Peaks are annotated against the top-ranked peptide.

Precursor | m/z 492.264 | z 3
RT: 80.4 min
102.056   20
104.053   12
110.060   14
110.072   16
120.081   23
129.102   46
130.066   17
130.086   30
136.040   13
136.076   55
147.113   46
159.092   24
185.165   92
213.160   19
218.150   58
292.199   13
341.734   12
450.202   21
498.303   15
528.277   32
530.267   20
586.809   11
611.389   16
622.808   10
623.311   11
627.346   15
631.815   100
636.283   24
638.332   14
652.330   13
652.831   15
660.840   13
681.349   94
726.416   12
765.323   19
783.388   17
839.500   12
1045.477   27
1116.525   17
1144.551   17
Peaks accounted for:
- y1 +K, 147.113
- y2 +A, 218.150
- y4 +CE, 450.202
- y5 +W, 636.283
- y6 +E, 765.323
- y10^2, 631.815
- y11^2 +V, 681.349
- b2 +LV, 213.160
- b4 +ER, 498.303
- b5 +L, 611.389
- b7 +VE, 839.500
- y1-H2O, 129.102
- y1-NH3, 130.086
- y10-H2O^2, 622.808
- a2, 185.165
- immonium E, 102.056
- immonium W, 159.092
- y10-H2O^2+i, 623.311
What it could be:
1) LVERLVEWCEAK	high, 99%
Calculated monoisotopic mass: 1473.7650 Da | Explained intensity: 62% | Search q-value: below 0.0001 | Neutral mass: 1473.770 Da | Order not fixed by the main ion series: E3-R4, C9-E10

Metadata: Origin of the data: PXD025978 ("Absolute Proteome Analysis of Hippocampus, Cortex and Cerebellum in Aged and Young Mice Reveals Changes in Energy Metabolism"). Sample from Mus musculus. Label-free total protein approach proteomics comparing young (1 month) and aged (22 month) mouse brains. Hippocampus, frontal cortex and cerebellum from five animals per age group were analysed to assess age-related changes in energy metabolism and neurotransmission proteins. Sample details: strain: C57BL/10J; extract: SDS lysate, MED FASP LysC and trypsin digest. The digest was prepared with trypsin. MS2 spectra: HCD, acquired on Q Exactive HF.